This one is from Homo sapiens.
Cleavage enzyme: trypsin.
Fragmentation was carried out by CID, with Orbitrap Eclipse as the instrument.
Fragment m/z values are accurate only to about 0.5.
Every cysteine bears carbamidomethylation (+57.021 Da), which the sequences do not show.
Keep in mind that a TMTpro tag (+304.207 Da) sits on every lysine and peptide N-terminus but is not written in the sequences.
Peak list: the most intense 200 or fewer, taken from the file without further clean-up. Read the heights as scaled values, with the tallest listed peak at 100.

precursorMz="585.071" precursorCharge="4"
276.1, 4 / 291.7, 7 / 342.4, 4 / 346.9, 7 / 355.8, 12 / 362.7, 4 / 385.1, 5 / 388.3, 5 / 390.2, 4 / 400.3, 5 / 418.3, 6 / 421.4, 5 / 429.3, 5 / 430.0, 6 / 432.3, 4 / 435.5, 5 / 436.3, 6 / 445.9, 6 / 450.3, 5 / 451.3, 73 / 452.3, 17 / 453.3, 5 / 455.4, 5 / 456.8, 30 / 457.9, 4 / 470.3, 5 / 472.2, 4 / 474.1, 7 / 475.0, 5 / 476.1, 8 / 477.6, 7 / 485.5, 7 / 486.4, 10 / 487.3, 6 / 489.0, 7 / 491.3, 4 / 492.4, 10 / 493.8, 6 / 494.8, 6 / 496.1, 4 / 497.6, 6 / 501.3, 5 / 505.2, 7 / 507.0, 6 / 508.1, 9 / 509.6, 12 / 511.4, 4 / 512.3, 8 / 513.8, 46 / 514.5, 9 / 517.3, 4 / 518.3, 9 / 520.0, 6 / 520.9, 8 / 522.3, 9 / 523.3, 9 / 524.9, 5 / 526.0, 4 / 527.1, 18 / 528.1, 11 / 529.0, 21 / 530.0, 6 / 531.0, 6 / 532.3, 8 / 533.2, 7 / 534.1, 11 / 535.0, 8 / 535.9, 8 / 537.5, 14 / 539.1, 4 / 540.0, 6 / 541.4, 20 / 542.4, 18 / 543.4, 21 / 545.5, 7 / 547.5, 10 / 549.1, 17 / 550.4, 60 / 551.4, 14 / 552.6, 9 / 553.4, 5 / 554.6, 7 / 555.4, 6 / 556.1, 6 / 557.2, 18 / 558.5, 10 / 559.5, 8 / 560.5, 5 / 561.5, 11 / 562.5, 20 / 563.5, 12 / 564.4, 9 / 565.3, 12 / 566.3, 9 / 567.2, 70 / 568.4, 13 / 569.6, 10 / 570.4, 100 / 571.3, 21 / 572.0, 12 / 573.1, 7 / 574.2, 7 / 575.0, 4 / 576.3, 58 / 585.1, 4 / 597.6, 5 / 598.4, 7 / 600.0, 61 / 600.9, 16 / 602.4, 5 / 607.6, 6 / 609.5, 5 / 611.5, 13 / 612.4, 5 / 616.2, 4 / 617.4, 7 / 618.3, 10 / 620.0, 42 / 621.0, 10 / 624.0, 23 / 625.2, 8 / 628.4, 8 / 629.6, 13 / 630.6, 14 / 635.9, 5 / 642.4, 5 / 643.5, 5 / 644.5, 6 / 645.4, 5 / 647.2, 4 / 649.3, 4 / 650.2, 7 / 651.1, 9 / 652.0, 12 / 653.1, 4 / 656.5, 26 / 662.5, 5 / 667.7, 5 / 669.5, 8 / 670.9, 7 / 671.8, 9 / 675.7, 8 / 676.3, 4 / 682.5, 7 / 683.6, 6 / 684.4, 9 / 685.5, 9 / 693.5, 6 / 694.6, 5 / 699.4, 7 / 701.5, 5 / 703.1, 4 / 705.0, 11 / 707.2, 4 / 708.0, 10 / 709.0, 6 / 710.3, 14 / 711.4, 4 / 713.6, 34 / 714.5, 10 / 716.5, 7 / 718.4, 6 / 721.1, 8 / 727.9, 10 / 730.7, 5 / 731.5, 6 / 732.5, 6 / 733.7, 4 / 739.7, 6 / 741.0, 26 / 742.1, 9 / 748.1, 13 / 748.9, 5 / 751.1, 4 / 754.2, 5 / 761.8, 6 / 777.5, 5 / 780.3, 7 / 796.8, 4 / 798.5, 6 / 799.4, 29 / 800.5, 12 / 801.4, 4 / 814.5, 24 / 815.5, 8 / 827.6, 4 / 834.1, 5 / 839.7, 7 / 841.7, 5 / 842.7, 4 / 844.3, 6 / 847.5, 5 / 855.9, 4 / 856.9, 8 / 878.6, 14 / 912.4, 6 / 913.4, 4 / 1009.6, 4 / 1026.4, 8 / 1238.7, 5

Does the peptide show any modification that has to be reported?
Nope.

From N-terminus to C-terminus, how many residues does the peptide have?
Number of residues: 14.

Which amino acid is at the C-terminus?
Lysine (K).

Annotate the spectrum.
436.3  b1
451.3  y1
452.3  y1 M+1
456.8  b5++
486.4  y5++
513.8  b6++
550.4  y6++
565.3  b2-H2O or y2-NH3
570.4  b7++
600.0  y7++
620.0  b8++
656.5  y8++ or a3
684.4  b3
710.3  y3
711.4  y3 M+1
713.6  y9++
741.0  b10++
799.4  b4
800.5  b4 M+1
814.5  b11++
912.4  b5
913.4  b5 M+1
1026.4  b6
1238.7  b8

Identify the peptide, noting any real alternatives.
* MFTDLNLVQNFQMK - near certain

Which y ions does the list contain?
y1, y3, y5, y6, y7 and y9.

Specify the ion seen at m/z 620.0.
The annotation at m/z 620.0 is b8++, which stands for the first 8 residues (MFTDLNLV), charge 2+.

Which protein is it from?
cGMP-specific 3',5'-cyclic phosphodiesterase (PDE5A, O76074), residues 578 to 591.